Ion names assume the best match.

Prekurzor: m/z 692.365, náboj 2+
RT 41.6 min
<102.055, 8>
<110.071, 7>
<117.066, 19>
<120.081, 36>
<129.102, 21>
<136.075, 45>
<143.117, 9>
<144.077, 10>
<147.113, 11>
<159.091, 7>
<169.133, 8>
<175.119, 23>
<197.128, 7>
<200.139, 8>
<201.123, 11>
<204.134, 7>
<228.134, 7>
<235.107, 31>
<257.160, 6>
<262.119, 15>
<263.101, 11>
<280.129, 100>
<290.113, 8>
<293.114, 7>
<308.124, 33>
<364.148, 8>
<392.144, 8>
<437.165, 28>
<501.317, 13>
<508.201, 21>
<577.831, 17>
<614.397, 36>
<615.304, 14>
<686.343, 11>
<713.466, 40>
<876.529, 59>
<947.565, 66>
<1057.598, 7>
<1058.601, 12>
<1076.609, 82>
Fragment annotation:
y1 +R 175.12
y4 +NIV 501.32
y5 +L 614.40
y6 +V 713.47
y7 +Y 876.53
y8 +A 947.57
y9 +E 1076.61
b2 +(+57.02)-SY 308.12
b3 +E 437.17
b4 +A 508.20
y2-NH3 257.16
y9-H2O 1058.60
b2-H2O 290.11
a1 117.07
a2 280.13
internal LN-CO 200.14
internal LN 228.13
internal AY 235.11
internal YE 293.11
internal YEA 364.15
Imm-E 102.06
Imm-Y 136.08
Peptide candidates:
- (+57.02)-SYEAYVLNIVR - likely
Measured neutral mass: 1382.715 Da

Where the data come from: The biological source of the sample is Equus caballus. Experimental condition: material: embryo (conceptus). Digestion was done with trypsin. The mass spectrometer used was Q Exactive HF, with HCD as the fragmentation method.